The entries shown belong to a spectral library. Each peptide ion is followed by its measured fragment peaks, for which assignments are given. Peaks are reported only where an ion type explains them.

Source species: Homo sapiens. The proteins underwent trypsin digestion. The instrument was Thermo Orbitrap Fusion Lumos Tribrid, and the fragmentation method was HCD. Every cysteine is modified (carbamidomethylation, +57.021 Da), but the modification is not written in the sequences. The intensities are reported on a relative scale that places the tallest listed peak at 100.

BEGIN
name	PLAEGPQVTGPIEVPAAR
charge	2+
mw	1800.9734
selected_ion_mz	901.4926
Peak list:
155.081,4 "internal GP"
175.118,14 "y1+"
183.149,65 "a2+"
211.144,50 "b2+"
226.118,24 "internal PQ"
258.108,6 "internal AEG"
282.181,35 "b3+"
283.140,17 "internal GPQ"
325.187,9 "internal PQV"
382.207,5 "internal GPQV"
383.227,7 "a4+"
397.217,19 "y4-NH3+"
411.224,19 "b4+"
414.246,55 "y4+"
440.253,5 "a5+"
468.246,8 "b5+"
513.314,39 "y5+"
642.357,12 "y6+"
693.358,11 "b7+"
764.433,6 "a8+"
792.422,5 "b8+"
852.491,32 "y8+"
909.514,65 "y9+"
1010.560,100 "y10+"
1109.628,27 "y11+"
1220.662,8 "y12-NH3+"
1237.692,7 "y12+"
1334.738,31 "y13+"
1391.759,31 "y14+"
1520.804,8 "y15+"
1591.841,5 "y16+"
END
Estimated probability: 0.99

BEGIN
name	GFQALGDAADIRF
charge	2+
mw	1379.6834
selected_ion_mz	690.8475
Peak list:
101.071,38 "imm. Q"
120.081,36 "imm. F"
177.102,43 "a2+"
200.103,28 "internal QA"
205.097,18 "b2+"
305.159,11 "a3+"
322.188,9 "y2+"
333.155,30 "b3+"
404.193,22 "b4+"
435.272,100 "y3+"
550.297,13 "y4+"
807.394,9 "y7+"
864.421,65 "y8+"
977.510,29 "y9+"
1048.544,25 "y10+"
END
Estimated probability: 0.99